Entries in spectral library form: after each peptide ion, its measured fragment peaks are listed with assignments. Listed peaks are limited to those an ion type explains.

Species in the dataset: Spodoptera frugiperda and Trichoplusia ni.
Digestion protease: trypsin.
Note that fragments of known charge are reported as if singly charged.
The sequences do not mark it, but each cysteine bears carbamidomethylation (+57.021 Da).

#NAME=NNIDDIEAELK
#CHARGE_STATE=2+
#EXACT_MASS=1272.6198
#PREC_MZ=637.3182
[129.102,222] "y1-H2O"
[130.086,156] "y1-NH3"
[147.113,298] "y1"
[201.098,118] "a2"
[212.066,580] "b2-NH3"
[229.093,1000] "b2"
[260.197,410] "y2"
[314.171,80] "int. IEA"
[325.151,112] "b3-NH3"
[330.129,125] "int. EAE"
[342.177,131] "b3"
[344.144,177] "int. IDD"
[358.160,69] "int. DIE"
[371.229,162] "y3-H2O"
[389.239,121] "y3"
[460.276,276] "y4"
[473.188,122] "int. DDIE"
[571.308,77] "y5-H2O"
[589.318,242] "y5"
[702.402,168] "y6"
[817.429,181] "y7"
[932.455,451] "y8"
[1045.539,141] "y9"
Assignment confidence: confident, 99%

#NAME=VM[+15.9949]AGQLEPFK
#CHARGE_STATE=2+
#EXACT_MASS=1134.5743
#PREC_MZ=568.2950
[120.081,108] "F immonium"
[129.102,202] "y1-H2O"
[130.086,151] "y1-NH3"
[147.113,292] "y1"
[183.113,151] "b2-CH4SO"
[247.111,242] "b2"
[254.150,57] "b3-CH4SO"
[257.124,145] "int. AGQ"
[294.181,201] "y2"
[318.147,62] "b3"
[373.224,51] "y3-H2O"
[391.234,1000] "y3"
[502.268,149] "y4-H2O"
[520.279,89] "y4"
[633.363,88] "y5"
[681.356,77] "b7-CH4SO"
[744.391,45] "y6-NH3"
[818.441,145] "y7"
[889.477,399] "y8"
[972.515,124] "y9-CH4SO"
Assignment confidence: confident, 99%

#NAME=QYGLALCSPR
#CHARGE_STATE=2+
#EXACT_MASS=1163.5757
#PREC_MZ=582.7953
[133.043,39] "C(cam) immonium"
[136.076,307] "Y immonium"
[143.118,119] "int. GL-CO"
[157.134,329] "int. LA-CO"
[158.093,43] "y1-NH3"
[171.113,53] "int. GL"
[175.119,218] "y1"
[185.129,222] "int. LA"
[242.150,62] "int. GLA"
[255.146,300] "y2-NH3"
[264.134,307] "a2"
[272.173,151] "y2"
[274.119,199] "b2-H2O"
[275.101,165] "b2-NH3"
[292.130,80] "b2"
[331.140,121] "b3-H2O"
[332.122,57] "b3-NH3"
[342.177,82] "y3-NH3"
[349.150,93] "b3"
[359.204,169] "y3"
[444.225,63] "b4-H2O"
[445.209,142] "b4-NH3"
[515.261,54] "b5-H2O"
[516.248,59] "b5-NH3"
[519.236,356] "y4"
[632.318,562] "y5"
[703.355,880] "y6"
[816.440,149] "y7"
[856.432,36] "y8-NH3"
[873.460,1000] "y8"
[1036.525,134] "y9"
Assignment confidence: confident, 99%

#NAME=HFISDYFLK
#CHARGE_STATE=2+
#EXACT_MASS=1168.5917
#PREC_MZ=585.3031
[110.072,1000] "H immonium"
[120.081,677] "F immonium"
[129.103,268] "y1-H2O"
[130.087,224] "y1-NH3"
[136.076,512] "Y immonium"
[147.113,339] "y1"
[201.124,105] "int. IS"
[257.140,371] "a2"
[260.197,245] "y2"
[277.155,98] "y4-NH3++"
[285.135,365] "b2"
[311.138,63] "int. YF"
[316.150,43] "int. ISD"
[366.130,83] "int. SDY"
[380.208,148] "b3-H2O"
[398.219,48] "b3"
[407.265,70] "y3"
[426.165,33] "int. DYF"
[463.220,35] "int. FISD"
[513.195,67] "int. SDYF"
[570.330,54] "y4"
[600.276,119] "b5"
[735.349,65] "a6"
[763.340,137] "b6"
[772.388,35] "y6"
[882.410,42] "a7"
[885.471,63] "y7"
[910.409,48] "b7"
[1032.538,61] "y8"
Assignment confidence: confident, 99%

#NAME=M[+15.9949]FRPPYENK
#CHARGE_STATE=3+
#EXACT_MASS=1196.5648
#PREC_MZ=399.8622
[120.081,445] "F immonium"
[129.102,1000] "y1-H2O"
[130.086,386] "y1-NH3"
[136.076,204] "Y immonium"
[147.113,370] "y1"
[244.129,109] "y2-NH3"
[261.156,310] "y2"
[266.125,295] "b4-NH3++"
[390.201,93] "y3"
[553.262,86] "y4"
[650.314,88] "y5"
[747.367,111] "y6"
[873.424,231] "b7-CH4SO"
[903.466,105] "y7"
Assignment confidence: confident, 99%

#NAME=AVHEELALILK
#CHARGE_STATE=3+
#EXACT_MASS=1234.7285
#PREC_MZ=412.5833
[110.072,414] "H immonium"
[129.102,500] "y1-H2O"
[130.086,344] "y1-NH3"
[143.118,173] "a2"
[147.113,765] "y1"
[157.134,202] "int. LA-CO"
[185.128,217] "int. LA"
[187.144,52] "y3++"
[199.180,488] "int. LI-CO"
[227.175,351] "int. LI"
[237.135,104] "int. VH"
[239.114,35] "int. HE-CO"
[242.186,139] "y2-H2O"
[243.686,33] "y4++"
[249.098,58] "int. HE-H2O"
[260.197,1000] "y2"
[267.109,249] "int. HE"
[290.161,120] "b3-H2O"
[298.212,234] "int. LAL"
[308.171,378] "b3"
[366.178,46] "int. VHE"
[373.281,423] "y3"
[378.141,167] "int. HEE-H2O"
[396.151,215] "int. HEE"
[409.218,52] "a4"
[437.214,342] "b4"
[486.365,390] "y4"
[495.222,44] "int. VHEE"
[509.236,79] "int. HEEL"
[538.262,221] "a5"
[548.244,68] "b5-H2O"
[557.402,248] "y5"
[566.257,867] "b5"
[651.345,270] "a6"
[661.330,50] "b6-H2O"
[679.340,353] "b6"
[722.381,33] "a7"
[750.377,182] "b7"
Assignment confidence: confident, 99%